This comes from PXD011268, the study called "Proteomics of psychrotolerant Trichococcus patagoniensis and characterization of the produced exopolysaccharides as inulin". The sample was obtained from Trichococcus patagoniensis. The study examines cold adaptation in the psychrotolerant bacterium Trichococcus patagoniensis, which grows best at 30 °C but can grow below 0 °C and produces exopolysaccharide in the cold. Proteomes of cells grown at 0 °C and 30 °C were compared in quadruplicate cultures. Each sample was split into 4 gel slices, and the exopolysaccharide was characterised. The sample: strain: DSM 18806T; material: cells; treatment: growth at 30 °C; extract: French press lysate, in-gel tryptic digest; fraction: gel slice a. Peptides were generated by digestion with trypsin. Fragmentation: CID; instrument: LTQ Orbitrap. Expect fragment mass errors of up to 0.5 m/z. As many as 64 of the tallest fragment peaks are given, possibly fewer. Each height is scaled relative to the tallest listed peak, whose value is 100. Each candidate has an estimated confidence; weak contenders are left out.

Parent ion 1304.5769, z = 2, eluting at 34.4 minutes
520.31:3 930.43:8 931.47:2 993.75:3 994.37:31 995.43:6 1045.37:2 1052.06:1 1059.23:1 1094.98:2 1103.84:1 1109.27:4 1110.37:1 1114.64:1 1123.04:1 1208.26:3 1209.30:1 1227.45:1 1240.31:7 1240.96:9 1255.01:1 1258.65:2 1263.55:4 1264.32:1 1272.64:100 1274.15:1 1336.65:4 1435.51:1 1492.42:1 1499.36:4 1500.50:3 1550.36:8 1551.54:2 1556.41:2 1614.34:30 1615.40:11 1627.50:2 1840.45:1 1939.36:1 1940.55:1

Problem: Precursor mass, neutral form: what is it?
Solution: Applying (m/z − 1.00728) × 2 yields 2607.139 Da.

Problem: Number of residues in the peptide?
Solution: The peptide has 22 residues.

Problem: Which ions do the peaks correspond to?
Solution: 994.37: y_8; 995.43: y_8 isotope; 1208.26: y_10; 1209.30: y_10 isotope; 1336.65: y_11; 1614.34: b_14; 1615.40: b_14 isotope; 1627.50: y_14; 1840.45: b_16

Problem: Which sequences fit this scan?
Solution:
1) M(ox)SEQAC(cam)EEAGYKVDPEVSM(ox)IFR - 99%